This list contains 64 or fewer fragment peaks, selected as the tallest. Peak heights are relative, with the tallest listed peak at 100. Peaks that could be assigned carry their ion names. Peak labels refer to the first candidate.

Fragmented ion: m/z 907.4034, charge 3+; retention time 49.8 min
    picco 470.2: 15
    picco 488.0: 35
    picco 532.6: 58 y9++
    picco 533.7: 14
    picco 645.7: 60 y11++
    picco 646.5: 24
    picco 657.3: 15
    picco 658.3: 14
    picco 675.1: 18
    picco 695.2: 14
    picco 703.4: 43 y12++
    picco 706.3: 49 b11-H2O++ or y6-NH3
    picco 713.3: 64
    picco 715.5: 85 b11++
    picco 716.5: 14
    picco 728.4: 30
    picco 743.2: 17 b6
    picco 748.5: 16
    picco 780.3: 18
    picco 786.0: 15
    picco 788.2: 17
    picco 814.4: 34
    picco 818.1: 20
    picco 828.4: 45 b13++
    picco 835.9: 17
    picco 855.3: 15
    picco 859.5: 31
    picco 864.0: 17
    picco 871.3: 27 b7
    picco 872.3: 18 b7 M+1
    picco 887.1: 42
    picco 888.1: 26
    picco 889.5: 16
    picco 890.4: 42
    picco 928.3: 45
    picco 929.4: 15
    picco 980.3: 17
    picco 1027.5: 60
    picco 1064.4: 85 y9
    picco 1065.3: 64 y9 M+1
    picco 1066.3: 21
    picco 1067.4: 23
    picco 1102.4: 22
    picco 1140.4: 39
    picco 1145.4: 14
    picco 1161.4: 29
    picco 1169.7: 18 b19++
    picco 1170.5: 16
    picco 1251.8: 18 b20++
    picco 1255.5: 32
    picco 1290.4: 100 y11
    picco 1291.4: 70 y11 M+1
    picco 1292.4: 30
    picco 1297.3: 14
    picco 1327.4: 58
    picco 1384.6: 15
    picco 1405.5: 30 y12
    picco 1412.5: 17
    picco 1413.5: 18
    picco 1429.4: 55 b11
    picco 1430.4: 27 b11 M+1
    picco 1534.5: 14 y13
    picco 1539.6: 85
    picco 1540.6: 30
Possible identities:
#1 QREPTMQWQEDPEPEDENVYAK as its M+1 isotope (75%)

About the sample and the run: Peptides were generated by digestion with trypsin. Spectra were acquired by CID fragmentation. MS2 resolution: low (0.5 m/z tolerance).